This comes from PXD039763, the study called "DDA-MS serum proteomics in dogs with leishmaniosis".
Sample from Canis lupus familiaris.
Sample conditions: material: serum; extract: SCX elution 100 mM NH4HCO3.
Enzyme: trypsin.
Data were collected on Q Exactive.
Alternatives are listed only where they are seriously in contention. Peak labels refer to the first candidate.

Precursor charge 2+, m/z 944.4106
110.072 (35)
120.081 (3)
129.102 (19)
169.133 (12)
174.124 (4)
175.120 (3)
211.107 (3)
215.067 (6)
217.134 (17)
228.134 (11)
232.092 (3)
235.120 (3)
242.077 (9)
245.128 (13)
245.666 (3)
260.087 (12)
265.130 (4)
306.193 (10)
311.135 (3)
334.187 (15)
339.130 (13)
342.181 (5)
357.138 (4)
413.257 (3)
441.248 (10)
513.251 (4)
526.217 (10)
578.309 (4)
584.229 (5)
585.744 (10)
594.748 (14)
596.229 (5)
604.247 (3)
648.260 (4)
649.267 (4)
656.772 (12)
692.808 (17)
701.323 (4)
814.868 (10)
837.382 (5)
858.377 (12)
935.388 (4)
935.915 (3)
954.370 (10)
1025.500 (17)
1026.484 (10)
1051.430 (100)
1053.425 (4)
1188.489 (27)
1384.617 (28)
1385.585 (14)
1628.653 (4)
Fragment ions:
175.12: y1
596.23: y4
954.37: y8
1051.43: y9
526.22: y9(2+)
1188.49: y10
594.75: y10(2+)
1384.62: y12
692.81: y12(2+)
814.87: y14(2+)
858.38: y15(2+)
260.09: b2
357.14: b3
837.38: b7
585.74: y10-18(2+)
242.08: b2-18
339.13: b3-18
232.09: a2
935.39: precursor-18(2+)
217.13: int. PF-28
235.12: int. HP
245.13: int. PF
334.19: int. PVH
342.18: int. PFP
441.25: int. PFPV
578.31: int. PFPVH
110.07: immonium H
120.08: immonium F
Candidate: (cam)-DSPFPVHPGTAEC(cam)C(cam)TR
Est. probability: 70%
Not ruled out: D(cam)SPFPVHPGTAEC(cam)C(cam)TR (20%)
Too few site-determining ions to place the modification firmly.